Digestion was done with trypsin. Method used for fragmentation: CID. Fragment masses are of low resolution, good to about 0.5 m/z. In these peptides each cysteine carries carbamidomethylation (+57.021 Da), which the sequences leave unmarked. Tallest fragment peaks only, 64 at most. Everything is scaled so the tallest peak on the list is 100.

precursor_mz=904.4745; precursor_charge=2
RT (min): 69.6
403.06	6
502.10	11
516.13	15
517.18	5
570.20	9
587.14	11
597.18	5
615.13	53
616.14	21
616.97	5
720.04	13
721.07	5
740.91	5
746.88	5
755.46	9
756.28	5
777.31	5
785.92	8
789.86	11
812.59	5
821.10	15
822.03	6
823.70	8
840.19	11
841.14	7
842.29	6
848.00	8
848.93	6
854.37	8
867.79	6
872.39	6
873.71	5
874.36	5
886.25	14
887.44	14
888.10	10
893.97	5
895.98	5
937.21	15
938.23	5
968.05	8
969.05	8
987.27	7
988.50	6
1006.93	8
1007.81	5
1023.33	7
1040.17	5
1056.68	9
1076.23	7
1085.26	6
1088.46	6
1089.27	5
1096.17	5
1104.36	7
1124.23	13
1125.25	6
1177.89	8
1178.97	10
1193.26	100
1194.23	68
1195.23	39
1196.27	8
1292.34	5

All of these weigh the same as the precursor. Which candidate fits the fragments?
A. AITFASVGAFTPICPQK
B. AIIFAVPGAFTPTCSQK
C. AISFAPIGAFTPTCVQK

AIIFAVPGAFTPTCSQK, candidate B.

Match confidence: very strong
Ion assignments:
- y11, 1193.26
- y11 iso1, 1194.23
- b6, 615.13
- b6 iso1, 616.14
- b5, 516.13
- y7, 821.10
- y6, 720.04
- b9, 840.19
- a6, 587.14
- y8, 968.05
- b10, 987.27
- b9 iso1, 841.14
- b11, 1088.46
- y7 iso1, 822.03
- y6 iso1, 721.07
- y12, 1292.34
- b11 iso1, 1089.27
- b5 iso1, 517.18
- y10, 1096.17